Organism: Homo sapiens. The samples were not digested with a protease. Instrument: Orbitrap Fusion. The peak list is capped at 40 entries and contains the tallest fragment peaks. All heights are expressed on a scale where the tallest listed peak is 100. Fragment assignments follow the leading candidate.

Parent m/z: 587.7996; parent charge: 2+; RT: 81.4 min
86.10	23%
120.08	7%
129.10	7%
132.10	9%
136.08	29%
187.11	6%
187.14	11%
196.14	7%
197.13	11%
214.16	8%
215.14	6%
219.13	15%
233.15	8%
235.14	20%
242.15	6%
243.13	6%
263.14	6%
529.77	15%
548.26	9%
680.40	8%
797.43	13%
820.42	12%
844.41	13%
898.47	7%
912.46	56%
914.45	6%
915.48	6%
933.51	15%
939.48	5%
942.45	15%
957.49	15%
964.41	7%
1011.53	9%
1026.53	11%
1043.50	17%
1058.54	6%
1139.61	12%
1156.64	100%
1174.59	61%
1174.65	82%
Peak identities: 132.10 y1, 233.15 y2, 797.43 y6, 912.46 y7, 1011.53 y8, 263.14 b2, 942.45 b7, 1043.50 b8, 215.14 y2-H2O, 235.14 a2, 914.45 a7, 1174.59 p, 86.10 immonium L/I, 120.08 immonium F, 136.08 immonium Y
Peptide: YVDNRFFTL
Probability: 0.99
Elemental formula: C56H79N13O15
Mass error: +2.4 ppm
Cleavages seen: 5 of 8
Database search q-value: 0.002
Observed mass: 1173.585 Da
Residues the ladder does not order: N4-F7